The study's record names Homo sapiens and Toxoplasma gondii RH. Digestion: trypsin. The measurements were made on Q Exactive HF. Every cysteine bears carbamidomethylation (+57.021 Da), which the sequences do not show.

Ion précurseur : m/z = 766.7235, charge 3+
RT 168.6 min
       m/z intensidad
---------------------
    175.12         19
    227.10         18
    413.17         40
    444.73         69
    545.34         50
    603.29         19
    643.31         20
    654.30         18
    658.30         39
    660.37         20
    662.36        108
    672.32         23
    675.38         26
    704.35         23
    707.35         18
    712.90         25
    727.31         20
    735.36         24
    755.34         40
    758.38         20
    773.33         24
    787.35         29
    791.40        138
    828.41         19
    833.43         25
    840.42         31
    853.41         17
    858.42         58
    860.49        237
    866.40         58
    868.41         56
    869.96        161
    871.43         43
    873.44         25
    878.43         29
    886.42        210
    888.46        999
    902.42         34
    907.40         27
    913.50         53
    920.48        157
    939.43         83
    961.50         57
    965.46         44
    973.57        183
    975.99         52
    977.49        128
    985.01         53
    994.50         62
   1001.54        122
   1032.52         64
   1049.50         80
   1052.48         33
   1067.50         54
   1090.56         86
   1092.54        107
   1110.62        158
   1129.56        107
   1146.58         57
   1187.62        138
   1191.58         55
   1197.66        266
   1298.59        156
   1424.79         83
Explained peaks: 175.12 (y1 +R), 545.34 (y5), 660.37 (y6 +D), 860.49 (y8 +SL), 973.57 (y9 +L), 1197.66 (y11 +SH), 1424.79 (y13 +NL), 712.90 (y13^2), 869.96 (y16^2 +GQE), 920.48 (y17^2 +T), 985.01 (y18^2 +E), 654.30 (b12-18^2), 868.41 (b16-18^2)
Peptide call: LSEETGQENLSHLSLDLTGVR
Assignment confidence: very high, 99%
PTMs: none
Elemental formula: C96H160N28O37
Monoisotopic mass: 2297.1499 Da
Mass error: -0.5 ppm
Bond coverage: 10 of 20
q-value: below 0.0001